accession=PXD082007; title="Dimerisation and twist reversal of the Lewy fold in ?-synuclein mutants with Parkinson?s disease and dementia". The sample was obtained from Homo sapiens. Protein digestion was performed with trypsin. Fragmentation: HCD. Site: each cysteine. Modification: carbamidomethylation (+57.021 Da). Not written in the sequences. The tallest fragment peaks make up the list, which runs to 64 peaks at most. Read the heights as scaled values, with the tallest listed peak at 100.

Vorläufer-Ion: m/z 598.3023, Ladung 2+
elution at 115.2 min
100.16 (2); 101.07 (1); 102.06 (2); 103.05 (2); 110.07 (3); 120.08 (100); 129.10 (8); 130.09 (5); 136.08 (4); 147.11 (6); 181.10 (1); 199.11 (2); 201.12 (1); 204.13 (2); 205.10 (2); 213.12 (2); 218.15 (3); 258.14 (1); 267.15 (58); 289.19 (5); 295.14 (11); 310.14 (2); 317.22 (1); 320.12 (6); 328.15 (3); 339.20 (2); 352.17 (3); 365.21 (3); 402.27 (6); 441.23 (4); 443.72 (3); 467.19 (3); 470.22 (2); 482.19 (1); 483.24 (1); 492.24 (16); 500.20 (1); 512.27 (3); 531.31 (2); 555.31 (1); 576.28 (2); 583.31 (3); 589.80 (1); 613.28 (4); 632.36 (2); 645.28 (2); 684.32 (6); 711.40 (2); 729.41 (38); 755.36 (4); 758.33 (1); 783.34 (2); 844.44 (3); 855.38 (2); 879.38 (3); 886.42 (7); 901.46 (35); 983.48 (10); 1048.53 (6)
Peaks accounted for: 147.11: y1 | 218.15: y2 | 289.19: y3 | 402.27: y4 | 531.31: y5 | 632.36: y6 | 729.41: y7 | 365.21: y7++ | 844.44: y8 | 901.46: y9 | 1048.53: y10 | 295.14: b2 | 352.17: b3 | 467.19: b4 | 129.10: y1-H2O | 130.09: y1-NH3 | 201.12: y2-NH3 | 711.40: y7-H2O | 267.15: a2 | 181.10: internal-PT-H2O | 199.11: internal-PT | 205.10: internal-FG | 310.14: internal-PTE-H2O | 320.12: internal-FGD | 328.15: internal-PTE | 441.23: internal-PTEL | 512.27: internal-PTELA | 583.31: internal-PTELAA | 102.06: immonium E | 120.08: immonium F
Candidates, best first: {"FFGDPTELAAK": 0.99}
Modified residues: none; Chemical formula: C56H82N12O17; Calculated monoisotopic mass: 1194.5921 Da; Mass error: -1.7 ppm; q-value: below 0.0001; From protein: Spectrin beta chain, non-erythrocytic 4 (SPTBN4, Q9H254); Location: 2133-2143; Taxon: Homo sapiens; Precursor neutral mass: 1194.590 Da